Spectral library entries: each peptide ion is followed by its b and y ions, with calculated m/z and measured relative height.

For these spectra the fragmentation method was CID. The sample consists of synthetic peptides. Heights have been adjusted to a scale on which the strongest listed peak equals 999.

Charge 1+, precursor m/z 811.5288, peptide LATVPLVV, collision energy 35
385.245 21 b4
427.292 999 y4
526.360 32 y5
595.381 138 b6
627.408 53 y6
694.450 298 b7

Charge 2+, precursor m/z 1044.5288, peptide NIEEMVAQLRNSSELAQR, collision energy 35
357.177 79 b3
374.215 79 y3
486.219 131 b4
487.299 605 y4
530.778 53 y9^2+
587.320 79 y10^2+
592.808 53 b10^2+
616.341 105 y5
617.260 105 b5
651.350 210 y11^2+
686.868 289 y12^2+
693.346 53 b12^2+
703.373 184 y6
716.328 184 b6
736.402 131 y13^2+
736.862 53 b13^2+
787.365 158 b7
790.405 315 y7
801.923 736 y14^2+
857.925 210 b15^2+
866.444 999 y15^2+
893.444 79 b16^2+
904.448 657 y8
915.424 158 b8
930.965 184 y16^2+
957.473 79 b17^2+
987.507 368 y17^2+
1028.508 131 b9
1060.549 53 y9
1173.633 79 y10
1184.609 342 b10
1298.652 158 b11
1301.692 105 y11
1372.729 79 y12
1385.684 131 b12
1471.798 53 y13
1472.716 105 b13
1601.759 762 b14
1602.838 184 y14
1714.843 289 b15
1731.881 26 y15
1785.880 158 b16
1913.939 552 b17

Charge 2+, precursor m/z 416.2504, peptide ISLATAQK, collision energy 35
147.113 30 y1
201.123 390 b2
275.171 20 y2
314.207 30 b3
316.192 90 y6^2+
346.208 50 y3
359.708 20 y7^2+
385.245 100 b4
447.256 200 y4
486.292 20 b5
518.293 420 y5
557.329 10 b6
631.377 999 y6
685.388 40 b7
718.409 380 y7

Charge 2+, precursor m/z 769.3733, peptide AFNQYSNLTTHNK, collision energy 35
261.156 250 y2
333.156 100 b3
357.201 100 y6^2+
398.215 150 y3
457.738 50 y8^2+
461.214 250 b4
499.262 400 y4
539.270 150 y9^2+
600.310 450 y5
603.299 150 y10^2+
624.278 300 b5
639.299 200 b11^2+
660.321 999 y11^2+
696.321 649 b12^2+
711.310 350 b6
713.394 300 y6
733.855 899 y12^2+
827.437 400 y7
914.469 949 y8
938.437 200 b8
1077.532 699 y9
1205.591 150 y10
1277.591 100 b11
1319.634 100 y11

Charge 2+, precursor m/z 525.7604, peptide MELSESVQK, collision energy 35
261.090 569 b2
275.171 10 y2
374.174 200 b3
395.719 30 y7^2+
461.206 150 b4
590.249 120 b5
677.346 579 y6
790.430 999 y7
904.408 50 b8
919.473 120 y8

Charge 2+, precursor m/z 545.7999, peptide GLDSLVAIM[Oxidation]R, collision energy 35
171.113 20 b2
175.119 40 y1
286.140 40 b3
322.154 240 y2
373.172 60 b4
435.238 370 y3
460.747 90 y8^2+
486.256 509 b5
506.276 809 y4
517.289 10 y9^2+
585.324 440 b6
605.344 999 y5
656.361 280 b7
718.428 100 y6
769.445 190 b8
805.460 100 y7
916.481 110 b9
920.487 120 y8

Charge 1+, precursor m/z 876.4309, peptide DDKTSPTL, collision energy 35
330.202 160 y3
359.156 110 b3
417.234 140 y4
460.204 190 b4
518.282 40 y5
547.236 999 b5
644.289 60 b6
646.377 300 y6
745.336 310 b7
761.404 929 y7